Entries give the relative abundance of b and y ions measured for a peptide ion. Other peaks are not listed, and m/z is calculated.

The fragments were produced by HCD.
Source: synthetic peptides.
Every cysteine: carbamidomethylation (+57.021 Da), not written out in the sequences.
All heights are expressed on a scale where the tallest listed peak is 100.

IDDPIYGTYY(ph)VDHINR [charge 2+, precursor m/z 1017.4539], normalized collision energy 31
175.119 : 14 "y1"
229.118 : 3 "b2"
289.162 : 17 "y2"
344.145 : 26 "b3"
402.246 : 6 "y3"
441.198 : 40 "b4"
539.305 : 64 "y4"
554.282 : 17 "b5"
630.774 : 5 "y9^2"
654.332 : 20 "y5"
659.285 : 11 "y10^2"
717.345 : 12 "b6"
740.816 : 30 "y11^2"
753.400 : 12 "y6"
845.885 : 45 "y13^2"
996.430 : 25 "y7"
1159.493 : 27 "y8"
1260.541 : 32 "y9"
1317.562 : 100 "y10"
1480.626 : 59 "y11"

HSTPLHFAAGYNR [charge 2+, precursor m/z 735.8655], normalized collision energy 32
175.119 : 5 "y1"
225.098 : 42 "b2"
326.146 : 15 "b3"
468.228 : 24 "y8^2"
509.247 : 4 "y4"
536.283 : 7 "b5"
573.296 : 18 "y10^2"
580.284 : 15 "y5"
623.820 : 25 "y11^2"
651.321 : 32 "y6"
667.336 : 11 "y12^2"
673.342 : 7 "b6"
798.389 : 52 "y7"
820.410 : 5 "b7"
935.448 : 42 "y8"
1048.532 : 11 "y9"
1145.585 : 100 "y10"
1246.633 : 31 "y11"
1333.665 : 18 "y12"

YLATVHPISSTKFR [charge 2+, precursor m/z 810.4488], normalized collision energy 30
175.119 : 6 "y1"
277.155 : 16 "b2"
322.187 : 2 "y2"
348.192 : 7 "b3"
449.239 : 7 "b4"
468.269 : 6 "y8^2"
536.799 : 20 "y9^2"
548.308 : 4 "b5"
586.333 : 2 "y10^2"
636.857 : 7 "y11^2"
638.362 : 2 "y5"
672.375 : 13 "y12^2"
685.367 : 18 "b6"
725.394 : 7 "y6"
728.917 : 3 "y13^2"
838.478 : 4 "y7"
895.504 : 2 "b8"
935.531 : 100 "y8"
1072.590 : 42 "y9"
1171.658 : 7 "y10"
1272.706 : 4 "y11"
1343.743 : 6 "y12"

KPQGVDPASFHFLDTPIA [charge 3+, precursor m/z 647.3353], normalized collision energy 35
203.139 : 4 "y2"
226.155 : 9 "b2"
300.192 : 17 "y3"
354.214 : 4 "b3"
361.695 : 6 "b7^2"
510.303 : 5 "b5"
514.264 : 2 "b10^2"
574.293 : 4 "y10^2"
582.793 : 47 "b11^2"
625.330 : 38 "b6"
656.328 : 50 "b12^2"
712.870 : 28 "b13^2"
722.383 : 4 "b7"
770.383 : 100 "b14^2"
793.420 : 3 "b8"
820.907 : 67 "b15^2"
869.433 : 2 "b16^2"
880.452 : 3 "b9"
1027.521 : 10 "b10"
1164.580 : 3 "b11"

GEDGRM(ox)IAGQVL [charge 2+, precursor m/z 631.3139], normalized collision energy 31
132.102 : 10 "y1"
187.071 : 11 "b2"
231.170 : 33 "y2"
302.098 : 3 "b3"
331.632 : 2 "b6^2"
359.229 : 2 "y3"
388.174 : 5 "b7^2"
423.692 : 21 "b8^2"
452.203 : 8 "b9^2"
515.221 : 5 "b5"
516.232 : 22 "b10^2"
565.767 : 9 "b11^2"
662.256 : 10 "b6"
775.340 : 31 "b7"
846.377 : 46 "b8"
903.399 : 26 "b9"
960.530 : 2 "y9"
1031.458 : 100 "b10"
1075.556 : 2 "y10"
1130.526 : 7 "b11"

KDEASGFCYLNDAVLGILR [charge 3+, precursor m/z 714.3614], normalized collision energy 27
175.119 : 6 "y1"
244.129 : 2 "b2"
286.200 : 4 "y5^2"
288.203 : 11 "y2"
368.169 : 2 "b7^2"
373.172 : 2 "b3"
401.287 : 9 "y3"
444.209 : 7 "b4"
448.184 : 8 "b8^2"
458.309 : 82 "y4"
485.788 : 1 "y9^2"
529.716 : 8 "b9^2"
531.241 : 7 "b5"
571.393 : 100 "y5"
586.258 : 7 "b10^2"
588.262 : 5 "b6"
643.280 : 4 "b11^2"
670.461 : 52 "y6"
700.793 : 25 "b12^2"
735.331 : 21 "b7"
736.312 : 22 "b13^2"
741.498 : 34 "y7"
785.846 : 5 "b14^2"
842.388 : 2 "b15^2"
856.525 : 35 "y8"
895.361 : 29 "b8"
970.568 : 63 "y9"
1058.425 : 40 "b9"
1083.652 : 13 "y10"
1171.509 : 16 "b10"
1246.715 : 5 "y11"
1285.552 : 2 "b11"
1400.579 : 2 "b12"
1471.616 : 6 "b13"
1570.684 : 2 "b14"

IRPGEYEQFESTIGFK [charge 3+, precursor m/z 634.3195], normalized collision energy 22
147.113 : 10 "y1"
270.192 : 71 "b2"
277.158 : 1 "b5^2"
294.181 : 8 "y2"
351.203 : 31 "y3"
358.690 : 8 "b6^2"
391.208 : 5 "y7^2"
423.211 : 56 "b7^2"
464.287 : 9 "y4"
464.742 : 35 "y8^2"
487.241 : 100 "b8^2"
528.772 : 21 "y9^2"
553.309 : 30 "b5"
560.775 : 63 "b9^2"
565.334 : 15 "y5"
593.293 : 4 "y10^2"
625.296 : 43 "b10^2"
652.366 : 75 "y6"
668.812 : 8 "b11^2"
674.825 : 5 "y11^2"
716.373 : 33 "b6"
719.336 : 5 "b12^2"
775.878 : 3 "b13^2"
781.409 : 93 "y7"
804.389 : 7 "b14^2"
816.383 : 43 "y14^2"
845.415 : 47 "b7"
877.923 : 3 "b15^2"
894.434 : 3 "y15^2"
928.477 : 88 "y8"
973.474 : 41 "b8"
1056.536 : 24 "y9"
1120.542 : 6 "b9"
1185.579 : 1 "y10"

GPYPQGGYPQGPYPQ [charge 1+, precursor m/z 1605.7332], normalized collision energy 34
147.076 : 4 "y1"
155.081 : 6 "b2"
244.129 : 97 "y2"
318.145 : 12 "b3"
407.193 : 7 "y3"
415.198 : 6 "b4"
504.245 : 10 "y4"
543.256 : 52 "b5"
561.267 : 30 "y5"
600.278 : 11 "b6"
657.299 : 9 "b7"
689.325 : 4 "y6"
786.378 : 100 "y7"
820.362 : 19 "b8"
917.415 : 2 "b9"
949.441 : 10 "y8"
1006.463 : 2 "y9"
1045.474 : 13 "b10"
1063.484 : 2 "y10"
1102.495 : 5 "b11"
1199.548 : 2 "b12"
1288.596 : 8 "y12"
1362.611 : 4 "b13"

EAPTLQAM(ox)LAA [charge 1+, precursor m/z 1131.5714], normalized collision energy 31
274.176 : 23 "y3"
399.187 : 27 "b4"
421.212 : 20 "y4"
512.271 : 58 "b5"
620.307 : 23 "y6"
640.330 : 100 "b6"
711.367 : 85 "b7"
733.391 : 22 "y7"
858.403 : 60 "b8"
931.492 : 45 "y9"
971.487 : 50 "b9"
1042.524 : 32 "b10"

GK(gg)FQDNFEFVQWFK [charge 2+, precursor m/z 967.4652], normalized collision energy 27
147.113 : 21 "y1"
294.181 : 57 "y2"
300.167 : 78 "b2"
447.235 : 66 "b3"
480.261 : 75 "y3"
575.294 : 26 "b4"
608.319 : 88 "y4"
690.321 : 28 "b5"
707.388 : 50 "y5"
804.363 : 16 "b6"
817.886 : 12 "y12^2"
854.456 : 62 "y6"
894.412 : 13 "b13^2"
938.954 : 27 "y13^2"
951.432 : 20 "b7"
983.499 : 55 "y7"
1080.474 : 23 "b8"
1130.567 : 54 "y8"
1227.543 : 23 "b9"
1244.610 : 64 "y9"
1326.611 : 48 "b10"
1359.637 : 97 "y10"
1454.670 : 19 "b11"
1487.695 : 68 "y11"
1634.764 : 100 "y12"
1640.749 : 13 "b12"

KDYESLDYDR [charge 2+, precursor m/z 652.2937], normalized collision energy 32
175.119 : 49 "y1"
244.129 : 26 "b2"
290.146 : 5 "y2"
407.193 : 11 "b3"
453.209 : 61 "y3"
536.235 : 8 "b4"
568.236 : 25 "y4"
623.267 : 3 "b5"
681.320 : 21 "y5"
736.351 : 4 "b6"
768.352 : 86 "y6"
851.378 : 10 "b7"
897.395 : 46 "y7"
1014.441 : 1 "b8"
1060.458 : 88 "y8"
1129.468 : 6 "b9"
1175.485 : 100 "y9"